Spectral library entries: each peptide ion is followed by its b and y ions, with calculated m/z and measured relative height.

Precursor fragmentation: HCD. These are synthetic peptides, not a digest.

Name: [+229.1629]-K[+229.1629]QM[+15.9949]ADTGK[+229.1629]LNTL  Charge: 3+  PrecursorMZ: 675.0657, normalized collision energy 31
132.1019  20 (y1),
233.1496  50 (y2),
294.2177  160 (b1²⁺),
358.2470  210 (b2²⁺),
431.7647  180 (b3²⁺),
467.2832  130 (b4²⁺),
488.3055  30 (y7²⁺),
524.7967  1000 (b5²⁺),
575.3206  140 (b6²⁺),
587.4281  90 (b1),
782.4602  30 (b8²⁺),
874.5559  130 (y6),
975.6036  440 (y7),
1090.6306  90 (y8),
1161.6677  70 (y9)

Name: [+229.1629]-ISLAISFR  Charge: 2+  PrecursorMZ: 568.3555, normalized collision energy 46
175.1190  1000 (y1),
322.1874  120 (y2),
343.2543  340 (b1),
409.2194  100 (y3),
430.2863  500 (b2),
522.3035  60 (y4),
543.3704  690 (b3),
593.3406  70 (y5),
614.4075  920 (b4),
706.4246  50 (y6),
727.4915  120 (b5),
793.4567  210 (y7),
814.5236  50 (b6)

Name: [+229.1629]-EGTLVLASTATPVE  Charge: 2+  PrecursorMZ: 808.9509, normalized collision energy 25
247.1288  60 (y2),
344.1816  1000 (y3),
445.2293  190 (y4),
517.2819  20 (b3),
630.3660  20 (b4),
729.4344  120 (b5),
842.5185  80 (b6),
913.5556  110 (b7),
1000.5876  70 (b8),
1101.6353  40 (b9),
1172.6724  80 (b10),
1273.7201  380 (b11)

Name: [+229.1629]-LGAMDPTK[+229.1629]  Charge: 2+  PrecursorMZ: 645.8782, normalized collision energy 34
343.2543  140 (b1),
376.2757  150 (y1),
400.2757  60 (b2),
471.3128  110 (b3),
477.3234  20 (y2),
574.3762  1000 (y3),
602.3533  90 (b4),
689.4031  60 (y4),
717.3802  830 (b5),
814.4330  20 (b6),
820.4436  50 (y5),
891.4807  40 (y6),
915.4807  30 (b7),
948.5022  110 (y7)

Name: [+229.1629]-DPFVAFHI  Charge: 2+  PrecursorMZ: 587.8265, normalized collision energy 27
269.1608  770 (y2),
345.1971  250 (b1),
416.2292  150 (y3),
487.2664  70 (y4),
522.2792  1000 (b7²⁺),
586.3348  20 (y5),
589.3184  50 (b3),
688.3867  160 (b4),
759.4238  490 (b5),
830.4559  100 (y7),
906.4922  950 (b6)

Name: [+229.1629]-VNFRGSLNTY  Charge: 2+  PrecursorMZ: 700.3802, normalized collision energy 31
182.0812  273 (y1),
283.1288  545 (y2),
329.2386  534 (b1),
397.1718  57 (y3),
402.2399  102 (b5²⁺),
443.2816  330 (b2),
445.7559  125 (b6²⁺),
502.2979  182 (b7²⁺),
559.3194  920 (b8²⁺),
590.3500  273 (b3),
609.8433  830 (b9²⁺),
746.4510  148 (b4),
810.4105  114 (y7),
890.5046  68 (b6),
957.4789  261 (y8),
1003.5886  193 (b7),
1071.5217  1000 (y9),
1117.6316  273 (b8)

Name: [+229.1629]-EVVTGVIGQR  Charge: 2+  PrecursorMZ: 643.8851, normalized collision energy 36
175.1190  745 (y1),
303.1775  22 (y2),
359.2128  822 (b1),
360.1990  100 (y3),
458.2812  467 (b2),
473.2831  111 (y4),
557.3496  378 (b3),
572.3515  56 (y5),
629.3729  200 (y6),
658.3973  222 (b4),
715.4188  944 (b5),
730.4206  389 (y7),
814.4872  1000 (b6),
829.4890  533 (y8),
927.5712  300 (b7),
928.5574  789 (y9),
984.5927  144 (b8)

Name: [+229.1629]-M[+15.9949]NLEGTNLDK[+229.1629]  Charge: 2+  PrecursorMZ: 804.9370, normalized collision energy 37
376.2757  1000 (y1),
377.2056  86 (b1),
491.3027  172 (y2),
604.3867  86 (y3),
718.4297  138 (y4),
733.3752  52 (b4),
819.4774  69 (y5),
876.4988  328 (y6),
1005.5414  172 (y7),
1118.6255  86 (y8),
1232.6685  121 (y9)

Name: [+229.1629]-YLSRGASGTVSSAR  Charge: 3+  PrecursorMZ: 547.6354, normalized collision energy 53
175.1190  1000 (y1),
246.1561  130 (y2),
333.1881  110 (y3),
375.2290  70 (b4²⁺),
393.2336  830 (b1),
420.2201  320 (y4),
439.2583  30 (b6²⁺),
482.7743  70 (b7²⁺),
506.3176  390 (b2),
511.2850  100 (b8²⁺),
519.2885  160 (y5),
561.8089  80 (b9²⁺),
593.3496  190 (b3),
620.3362  60 (y6),
677.3577  140 (y7),
764.3897  120 (y8),
835.4268  50 (y9),
892.4483  130 (y10)

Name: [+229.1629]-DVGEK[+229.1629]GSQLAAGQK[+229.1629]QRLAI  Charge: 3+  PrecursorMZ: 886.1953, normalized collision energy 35
345.1971  612 (b1),
444.2656  204 (b2),
472.3242  102 (y4),
566.3242  184 (b7²⁺),
571.8640  122 (y8²⁺),
600.3828  102 (y5),
607.3826  143 (y9²⁺),
630.3535  1000 (b8²⁺),
686.8954  775 (b9²⁺),
699.4431  224 (y11²⁺),
722.4140  612 (b10²⁺),
757.9326  367 (b11²⁺),
786.4433  122 (b12²⁺),
835.4991  204 (y14²⁺),
850.4726  143 (b13²⁺),
1014.1281  306 (y15²⁺),
1078.6494  163 (y16²⁺),
1107.1602  388 (y17²⁺),
1142.7207  204 (y8),
1156.6943  428 (y18²⁺),
1213.7578  224 (y9),
1284.7949  265 (y10)

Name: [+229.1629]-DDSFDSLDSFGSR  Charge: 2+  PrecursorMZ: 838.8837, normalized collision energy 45
175.1190  580 (y1),
262.1510  80 (y2),
319.1725  130 (y3),
345.1971  500 (b1),
460.2241  780 (b2),
466.2408  120 (y4),
547.2561  430 (b3),
553.2729  1000 (y5),
668.2998  60 (y6),
694.3245  200 (b4),
781.3839  20 (y7),
809.3515  760 (b5),
868.4159  310 (y8),
896.3835  260 (b6),
983.4429  30 (y9),
1009.4676  20 (b7),
1124.4945  100 (b8),
1130.5112  10 (y10),
1211.5265  10 (b9),
1217.5433  50 (y11),
1332.5702  20 (y12)

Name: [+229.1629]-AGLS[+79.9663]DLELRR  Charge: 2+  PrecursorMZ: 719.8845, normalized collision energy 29
175.1190  1000 (y1),
301.2073  150 (b1),
331.2201  40 (y2),
358.2288  100 (b2),
444.3041  170 (y3),
471.3128  150 (b3),
686.4308  310 (y5),
753.3381  100 (b5),
801.4577  40 (y6),
995.4648  30 (b7),
1264.6500  30 (b9)

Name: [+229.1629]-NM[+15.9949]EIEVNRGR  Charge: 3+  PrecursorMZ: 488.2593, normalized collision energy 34
175.1190  150 (y1),
194.6244  30 (y3²⁺),
232.1404  130 (y2),
251.6459  40 (y4²⁺),
301.1801  1000 (y5²⁺),
344.2131  160 (b1),
365.7014  70 (y6²⁺),
388.2415  20 (y3),
422.2434  850 (y7²⁺),
486.7647  100 (y8²⁺),
491.2485  150 (b2),
502.2845  130 (y4),
601.3528  40 (y5),
620.2911  270 (b3),
644.8295  30 (b9²⁺),
730.3954  40 (y6),
733.3752  30 (b4),
862.4178  50 (b5)

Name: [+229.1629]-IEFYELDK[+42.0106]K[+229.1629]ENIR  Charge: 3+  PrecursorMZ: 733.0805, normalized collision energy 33
175.1190  220 (y1),
288.2030  50 (y2),
343.2543  160 (b1),
402.2459  110 (y3),
444.7769  20 (y5²⁺),
472.2969  150 (b2),
529.8296  1000 (y6²⁺),
531.2885  20 (y4),
587.3431  50 (y7²⁺),
619.3653  140 (b3),
643.8851  230 (y8²⁺),
708.4064  40 (y9²⁺),
782.4286  90 (b4),
789.9381  60 (y10²⁺),
833.9764  70 (b9²⁺),
863.4723  130 (y11²⁺),
898.4977  130 (b10²⁺),
911.4712  200 (b5),
927.9936  210 (y12²⁺),
955.5192  150 (b11²⁺),
1012.0612  150 (b12²⁺),
1024.5553  30 (b6),
1139.5822  250 (b7),
1173.6790  20 (y7)